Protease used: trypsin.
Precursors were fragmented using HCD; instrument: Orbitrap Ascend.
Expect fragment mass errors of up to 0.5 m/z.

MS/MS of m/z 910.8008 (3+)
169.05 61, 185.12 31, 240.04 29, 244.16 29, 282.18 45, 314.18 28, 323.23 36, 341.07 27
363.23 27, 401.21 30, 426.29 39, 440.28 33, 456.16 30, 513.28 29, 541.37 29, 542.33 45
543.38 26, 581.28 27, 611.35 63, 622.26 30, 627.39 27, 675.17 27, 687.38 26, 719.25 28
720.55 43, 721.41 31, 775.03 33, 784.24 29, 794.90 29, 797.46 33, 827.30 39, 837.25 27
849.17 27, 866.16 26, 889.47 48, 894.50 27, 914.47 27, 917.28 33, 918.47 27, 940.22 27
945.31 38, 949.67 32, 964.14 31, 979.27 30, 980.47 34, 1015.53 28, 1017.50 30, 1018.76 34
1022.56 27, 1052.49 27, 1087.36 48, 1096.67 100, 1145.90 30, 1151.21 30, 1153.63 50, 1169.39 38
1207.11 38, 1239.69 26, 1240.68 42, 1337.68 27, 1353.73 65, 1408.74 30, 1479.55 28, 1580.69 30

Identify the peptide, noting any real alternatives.
- ENPVVPIGC[Carbamidomethyl]LATAAALTYGLYSFHR[Label:13C(6)15N(4)] [almost certain, 99%]

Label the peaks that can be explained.
y1+: 185.12
y5+: 719.25
y7+: 889.47
y8+: 1052.49
y9+: 1153.63
y11+: 1337.68
y12+: 1408.74
y14+: 1580.69
y20++: 1096.67
y21++: 1145.90
b2+: 244.16
b3+: 341.07
b4+: 440.28
b3-H2O+: 323.23

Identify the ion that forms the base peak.
The peak at m/z 1096.67 comes from y20++, that is, the last 20 residues (PIGCLATAAALTYGLYSFHR), charge 2+.

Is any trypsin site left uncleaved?
It has none.

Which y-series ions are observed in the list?
y1, y5, y7, y8, y9, y11, y12, y14, y20 and y21.

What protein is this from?
HIG1 domain family member 2A, mitochondrial (HIGD2A, Q9BW72), residues 45 to 69.